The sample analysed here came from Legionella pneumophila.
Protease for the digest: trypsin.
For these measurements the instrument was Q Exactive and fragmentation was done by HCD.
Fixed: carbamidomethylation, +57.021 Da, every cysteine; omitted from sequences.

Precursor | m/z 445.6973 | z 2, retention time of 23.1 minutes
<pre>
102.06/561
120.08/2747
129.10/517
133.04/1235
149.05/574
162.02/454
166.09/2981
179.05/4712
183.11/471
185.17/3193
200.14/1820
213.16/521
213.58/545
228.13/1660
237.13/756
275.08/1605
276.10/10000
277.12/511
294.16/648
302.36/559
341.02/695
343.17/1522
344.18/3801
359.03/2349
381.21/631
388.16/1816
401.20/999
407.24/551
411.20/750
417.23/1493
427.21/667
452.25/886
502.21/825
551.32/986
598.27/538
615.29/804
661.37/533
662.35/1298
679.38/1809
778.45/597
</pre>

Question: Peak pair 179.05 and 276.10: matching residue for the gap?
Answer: gap=97.05; residue=proline (P); residue mass=97.05

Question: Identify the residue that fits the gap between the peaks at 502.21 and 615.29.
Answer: The step is 113.08; leucine or isoleucine (L/I) has residue mass 113.08 and matches it.

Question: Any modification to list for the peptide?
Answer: No, nothing to report.

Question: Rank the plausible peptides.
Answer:
1) NLCNIPC: very high, 98%

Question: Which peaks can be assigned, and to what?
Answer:
133.04	imm(C(cam))
179.05	y1
200.14	a2
228.13	b2
276.10	y2
388.16	b3
502.21	b4
598.27	b5-NH3
615.29	b5

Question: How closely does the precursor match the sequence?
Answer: Theoretical m/z 445.6966; mass error +1.6 ppm.